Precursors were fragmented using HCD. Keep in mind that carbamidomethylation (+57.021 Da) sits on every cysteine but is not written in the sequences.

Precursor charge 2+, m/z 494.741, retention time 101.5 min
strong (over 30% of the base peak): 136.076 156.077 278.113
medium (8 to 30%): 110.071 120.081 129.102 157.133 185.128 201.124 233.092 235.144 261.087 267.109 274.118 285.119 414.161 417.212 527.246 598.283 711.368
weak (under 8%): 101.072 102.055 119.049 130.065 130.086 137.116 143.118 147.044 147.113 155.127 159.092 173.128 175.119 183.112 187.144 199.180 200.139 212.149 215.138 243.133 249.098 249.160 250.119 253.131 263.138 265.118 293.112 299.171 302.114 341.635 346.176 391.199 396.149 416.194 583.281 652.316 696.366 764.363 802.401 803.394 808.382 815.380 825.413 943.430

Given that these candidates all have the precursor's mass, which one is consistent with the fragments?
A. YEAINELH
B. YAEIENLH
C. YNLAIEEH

(C)
Matched b and y ions by option: 4 for A, 2 for B and 9 for C.

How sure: 99%
Peaks accounted for: 102.055 -> imm E; 110.071 -> imm H; 136.076 -> imm Y; 156.077 -> y1; 157.133 -> LA-28 internal; 185.128 -> LA internal; 215.138 -> IE-28 internal; 243.133 -> IE internal; 250.119 -> a2; 261.087 -> b2-17; 267.109 -> y2-18; 278.113 -> b2; 285.119 -> y2; 299.171 -> NLA internal; 391.199 -> b3; 396.149 -> y3-18; 414.161 -> y3; 527.246 -> y4; 598.283 -> y5; 711.368 -> y6; 808.382 -> y7-17; 825.413 -> y7